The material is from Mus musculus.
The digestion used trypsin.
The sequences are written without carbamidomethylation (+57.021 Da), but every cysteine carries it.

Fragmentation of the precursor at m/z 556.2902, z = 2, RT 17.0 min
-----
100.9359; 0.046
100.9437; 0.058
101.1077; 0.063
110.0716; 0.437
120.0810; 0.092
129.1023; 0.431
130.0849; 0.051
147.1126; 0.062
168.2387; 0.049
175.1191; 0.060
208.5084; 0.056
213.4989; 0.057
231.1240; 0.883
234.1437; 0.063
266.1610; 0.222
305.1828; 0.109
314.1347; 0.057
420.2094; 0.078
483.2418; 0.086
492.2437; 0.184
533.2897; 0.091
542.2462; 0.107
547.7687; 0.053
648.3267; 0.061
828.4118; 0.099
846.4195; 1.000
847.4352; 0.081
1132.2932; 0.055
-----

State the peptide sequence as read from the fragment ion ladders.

The neutral mass is 1110.566 Da for the 2+ precursor at m/z 556.2902.

We read the y series from the C-terminus, starting from water plus a proton (19.018):
y1 147.1126: +128.0948 = K
y2 234.1437: +87.0311 = S
y3 305.1828: +71.0391 = A
y4 420.2094: +115.0266 = D
y5 533.2897: +113.0803 = L/I
y6 648.3267: +115.0370 = D
y8 846.4195: +198.0928 = a gap, perhaps P + T
End of the y ladder to MH+: 265.15 = a gap, perhaps H + K

Together the steps give <gap 265.15><gap 198.0928>DLDASK, with each open stretch written as its mass. I and L are not distinguished.

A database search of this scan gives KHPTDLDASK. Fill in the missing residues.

KH weighs 265.154, for the gap of 265.15.
PT weighs 198.100, for the gap of 198.0928.
The peptide's calculated mass is 1110.567 Da.

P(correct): 99%
Ion assignments:
147.1126  y_1
234.1437  y_2
305.1828  y_3
420.2094  y_4
533.2897  y_5
648.3267  y_6
846.4195  y_8
492.2437  y_9++
266.1610  b_2
483.2418  b_9++
129.1023  y_1-H2O
130.0849  y_1-NH3
828.4118  y_8-H2O
101.1077  a_1
314.1347  internal PTD
542.2462  internal PTDLD
110.0716  imm H